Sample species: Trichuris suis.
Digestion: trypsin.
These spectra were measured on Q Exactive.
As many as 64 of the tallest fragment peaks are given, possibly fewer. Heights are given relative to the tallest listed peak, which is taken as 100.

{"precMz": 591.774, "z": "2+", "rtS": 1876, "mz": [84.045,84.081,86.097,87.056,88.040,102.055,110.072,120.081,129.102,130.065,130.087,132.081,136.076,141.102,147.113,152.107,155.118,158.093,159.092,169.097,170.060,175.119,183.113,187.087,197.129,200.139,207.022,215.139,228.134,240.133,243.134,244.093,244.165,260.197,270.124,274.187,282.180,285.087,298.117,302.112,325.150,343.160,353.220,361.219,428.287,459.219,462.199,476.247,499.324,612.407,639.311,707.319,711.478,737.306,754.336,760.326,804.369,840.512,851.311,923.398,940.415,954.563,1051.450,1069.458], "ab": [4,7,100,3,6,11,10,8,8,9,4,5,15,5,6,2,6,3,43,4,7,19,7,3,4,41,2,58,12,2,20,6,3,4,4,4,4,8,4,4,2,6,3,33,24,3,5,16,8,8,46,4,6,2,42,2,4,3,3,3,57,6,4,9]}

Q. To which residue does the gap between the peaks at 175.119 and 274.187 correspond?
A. They sit 99.068 apart, and that matches valine (V) (residue mass 99.068).

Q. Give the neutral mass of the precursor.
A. M = (m/z − 1.00728) × 2 = 1181.533 Da.

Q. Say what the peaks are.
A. immonium E-H2O = 84.045; immonium L/I = 86.097; immonium D = 88.040; immonium E = 102.055; immonium Y = 136.076; y1-NH3 = 158.093; immonium W = 159.092; y1 = 175.119; a2 = 215.139; b2 = 243.134; y2 = 274.187; internal WD = 302.112; y3 = 361.219; y4-NH3 = 459.219; y7-NH3++ = 462.199; y4 = 476.247; y5 = 639.311; y6-NH3 = 737.306; y6 = 754.336; y7-NH3 = 923.398; y7 = 940.415; y8-H2O = 1051.450; y8 = 1069.458

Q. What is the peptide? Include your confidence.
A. LEWDYDSVR [almost certain]

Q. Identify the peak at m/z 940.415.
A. That peak, m/z 940.415, is y7: the last 7 residues (WDYDSVR), charge 1+.

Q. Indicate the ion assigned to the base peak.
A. For m/z 86.097, the assignment is immonium L/I: the immonium ion of leucine or isoleucine.

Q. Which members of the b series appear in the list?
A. b2.

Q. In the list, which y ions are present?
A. y1, y2, y3, y4, y5, y6, y7 and y8.